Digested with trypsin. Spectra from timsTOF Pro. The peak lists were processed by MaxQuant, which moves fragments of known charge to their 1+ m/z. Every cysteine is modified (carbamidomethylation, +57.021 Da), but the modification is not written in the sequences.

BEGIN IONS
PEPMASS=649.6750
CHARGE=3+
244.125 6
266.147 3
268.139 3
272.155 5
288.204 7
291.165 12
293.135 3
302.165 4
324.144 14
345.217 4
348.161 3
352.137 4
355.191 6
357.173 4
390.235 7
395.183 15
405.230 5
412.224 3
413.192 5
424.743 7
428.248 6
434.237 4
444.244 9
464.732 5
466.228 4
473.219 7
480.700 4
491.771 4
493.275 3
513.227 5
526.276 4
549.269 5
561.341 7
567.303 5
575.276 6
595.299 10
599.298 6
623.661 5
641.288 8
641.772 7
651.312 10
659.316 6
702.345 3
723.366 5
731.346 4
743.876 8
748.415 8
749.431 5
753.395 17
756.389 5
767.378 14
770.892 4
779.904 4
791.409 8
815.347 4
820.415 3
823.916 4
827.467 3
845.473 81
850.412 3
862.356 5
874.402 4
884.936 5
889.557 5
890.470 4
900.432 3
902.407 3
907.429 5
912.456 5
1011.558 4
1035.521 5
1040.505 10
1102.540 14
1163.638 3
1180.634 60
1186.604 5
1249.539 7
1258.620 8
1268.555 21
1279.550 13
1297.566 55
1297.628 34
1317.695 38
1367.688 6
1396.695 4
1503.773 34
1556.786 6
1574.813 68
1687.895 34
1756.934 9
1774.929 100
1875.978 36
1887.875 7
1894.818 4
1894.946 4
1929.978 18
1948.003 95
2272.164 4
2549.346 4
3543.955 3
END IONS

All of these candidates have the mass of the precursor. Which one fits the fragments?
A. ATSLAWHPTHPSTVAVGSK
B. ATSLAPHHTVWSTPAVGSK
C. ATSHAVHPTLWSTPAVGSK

A, that is, ATSLAWHPTHPSTVAVGSK.

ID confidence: very high, 99%
Peak annotations: y3+ 291.17, internal WH 324.14, y4+ 390.24, internal AWH 395.18, b5+ 444.24, y10++ 491.77, b14++ 743.88, y8+ 748.42, b7+ 767.38, y9-H2O+ 827.47, y9+ 845.47, b10+ 1102.54, y12+ 1180.63, y13+ 1317.70, y14+ 1503.77, y15-H2O+ 1556.79, y15+ 1574.81, y16+ 1687.90, y17-H2O+ 1756.93, y17+ 1774.93, y18+ 1875.98